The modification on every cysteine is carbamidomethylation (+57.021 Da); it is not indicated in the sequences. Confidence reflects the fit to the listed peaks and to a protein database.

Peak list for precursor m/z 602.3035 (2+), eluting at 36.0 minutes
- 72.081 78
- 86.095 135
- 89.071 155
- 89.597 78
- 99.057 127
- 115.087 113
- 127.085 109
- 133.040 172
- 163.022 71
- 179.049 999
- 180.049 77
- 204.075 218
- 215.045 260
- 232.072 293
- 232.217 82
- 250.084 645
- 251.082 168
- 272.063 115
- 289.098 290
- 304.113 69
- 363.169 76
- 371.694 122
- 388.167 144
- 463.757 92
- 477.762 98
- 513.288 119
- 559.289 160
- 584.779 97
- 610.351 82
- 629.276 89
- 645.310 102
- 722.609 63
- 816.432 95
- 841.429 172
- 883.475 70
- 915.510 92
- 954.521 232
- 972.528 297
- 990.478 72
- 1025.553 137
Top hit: ACGVTRPVIAC
Conf.: 0.99
Modifications: only the fixed ones; Molecular formula: C49H86N16O15S2; Calculated monoisotopic mass: 1202.5900 Da; Precursor mass error: +2.0 ppm; Bonds covered: 8 of 10; Neutral mass: 1202.592 Da; Termini: one end was not made by the enzyme; Order taken from the database: A1-C2, T5-R6
Fragment assignments:
179.049	y1
250.084	y2
972.528	y9
232.072	b2
289.098	b3
954.521	b9
841.429	b8
559.289	y5
388.167	b4
1025.553	b10
86.095	Imm-L/I
371.694	b7^2+
513.288	b10^2+
645.310	b6
477.762	b9^2+
816.432	y7
915.510	y8
72.081	Imm-V
363.169	y3

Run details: This one is from Morus alba. Experimental condition: material: suspension culture cells; extract: total protein, phenol extraction, tryptic digest. Digestion of the proteins employed trypsin. Tandem mass spectra were obtained on 6550 iFunnel Q-TOF LC/MS by means of CID fragmentation.